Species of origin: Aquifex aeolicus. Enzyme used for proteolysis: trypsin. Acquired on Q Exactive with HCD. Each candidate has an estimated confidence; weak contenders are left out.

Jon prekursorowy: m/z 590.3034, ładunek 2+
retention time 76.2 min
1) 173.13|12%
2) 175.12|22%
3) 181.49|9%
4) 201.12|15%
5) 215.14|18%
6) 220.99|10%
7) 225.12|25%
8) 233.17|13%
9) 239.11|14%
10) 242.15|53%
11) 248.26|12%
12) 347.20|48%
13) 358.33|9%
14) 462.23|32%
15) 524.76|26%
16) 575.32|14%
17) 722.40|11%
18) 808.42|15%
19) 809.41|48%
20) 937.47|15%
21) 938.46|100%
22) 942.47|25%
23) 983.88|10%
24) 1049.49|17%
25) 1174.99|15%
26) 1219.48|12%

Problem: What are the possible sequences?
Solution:
  LQESFLN(+0.98)TAR (prob. 99%)

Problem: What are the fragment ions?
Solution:
938.46,y8
242.15,b2
809.41,y7
347.20,y3
462.23,y4
524.76,y9-H2O++
225.12,b2-NH3
175.12,y1
1049.49,y9-NH3
575.32,y5
722.40,y6

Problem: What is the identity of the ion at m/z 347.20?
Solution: The annotation at m/z 347.20 is y3, which stands for the last 3 residues (TAR), charge 1+.

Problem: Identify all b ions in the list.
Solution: b2.

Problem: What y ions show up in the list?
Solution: y1, y3, y4, y5, y6, y7 and y8.